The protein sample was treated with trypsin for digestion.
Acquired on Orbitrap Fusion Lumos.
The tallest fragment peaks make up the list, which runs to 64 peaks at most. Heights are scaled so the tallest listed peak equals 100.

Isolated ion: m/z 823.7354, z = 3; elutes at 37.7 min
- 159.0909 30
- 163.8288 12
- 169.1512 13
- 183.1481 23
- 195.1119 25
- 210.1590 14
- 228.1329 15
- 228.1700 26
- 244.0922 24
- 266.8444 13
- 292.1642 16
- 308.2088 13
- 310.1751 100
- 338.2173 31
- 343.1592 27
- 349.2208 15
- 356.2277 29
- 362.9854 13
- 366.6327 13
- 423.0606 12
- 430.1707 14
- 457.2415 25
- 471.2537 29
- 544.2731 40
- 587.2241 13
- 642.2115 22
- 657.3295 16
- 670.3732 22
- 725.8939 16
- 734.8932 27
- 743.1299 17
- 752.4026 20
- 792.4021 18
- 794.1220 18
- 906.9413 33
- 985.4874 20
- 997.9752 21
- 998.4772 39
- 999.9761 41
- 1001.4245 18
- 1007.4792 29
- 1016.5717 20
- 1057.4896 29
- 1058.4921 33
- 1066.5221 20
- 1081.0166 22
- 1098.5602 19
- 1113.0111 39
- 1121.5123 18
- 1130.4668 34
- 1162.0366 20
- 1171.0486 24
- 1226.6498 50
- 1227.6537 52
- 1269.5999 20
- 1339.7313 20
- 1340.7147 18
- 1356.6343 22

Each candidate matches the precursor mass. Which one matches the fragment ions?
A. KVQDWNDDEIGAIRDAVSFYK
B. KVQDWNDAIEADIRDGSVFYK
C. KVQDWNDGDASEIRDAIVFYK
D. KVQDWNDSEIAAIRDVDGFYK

The answer is A, KVQDWNDDEIGAIRDAVSFYK.

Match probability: 0.99
Peak assignments:
  310.1751 y2
  457.2415 y3
  544.2731 y4
  1226.6498 y11
  1339.7313 y12
  670.3732 y12²⁺
  734.8932 y13²⁺
  792.4021 y14²⁺
  906.9413 y16²⁺
  999.9761 y17²⁺
  1057.4896 y18²⁺
  1121.5123 y19²⁺
  1171.0486 y20²⁺
  228.1700 b2
  356.2277 b3
  471.2537 b4
  657.3295 b5
  1001.4245 b8
  1130.4668 b9
  1162.0366 b20²⁺
  292.1642 y2-H2O
  725.8939 y13-H2O²⁺
  1113.0111 y19-NH3²⁺
  210.1590 b2-H2O
  338.2173 b3-H2O
  997.9752 b18-H2O²⁺
  998.4772 b18-NH3²⁺
  228.1329 internal VQ
  244.0922 internal QD
  343.1592 internal VQD
  430.1707 internal QDW
  159.0909 W immonium
  1227.6537 y11+i